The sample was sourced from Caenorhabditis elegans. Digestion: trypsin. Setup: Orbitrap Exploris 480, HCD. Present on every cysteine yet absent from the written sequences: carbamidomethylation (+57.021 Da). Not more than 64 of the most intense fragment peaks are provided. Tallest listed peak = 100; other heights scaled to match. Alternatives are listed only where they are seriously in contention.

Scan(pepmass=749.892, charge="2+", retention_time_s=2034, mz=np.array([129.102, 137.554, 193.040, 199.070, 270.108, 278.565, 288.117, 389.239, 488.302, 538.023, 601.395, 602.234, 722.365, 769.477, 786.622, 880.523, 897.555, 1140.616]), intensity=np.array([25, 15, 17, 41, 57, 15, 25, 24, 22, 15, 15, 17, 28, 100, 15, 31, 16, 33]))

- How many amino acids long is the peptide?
  Number of residues: 14.

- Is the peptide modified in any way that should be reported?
  Nope.

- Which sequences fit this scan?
  DTAANEQPALVIEK
Estimated confidence: confident
Alternative assignments: -

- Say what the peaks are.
  y1-H2O	129.10
b2-H2O	199.07
b3-H2O	270.11
b3	288.12
y3	389.24
y4	488.30
y5	601.40
b6	602.23
y7	769.48
y8-NH3	880.52
y8	897.56
y10	1140.62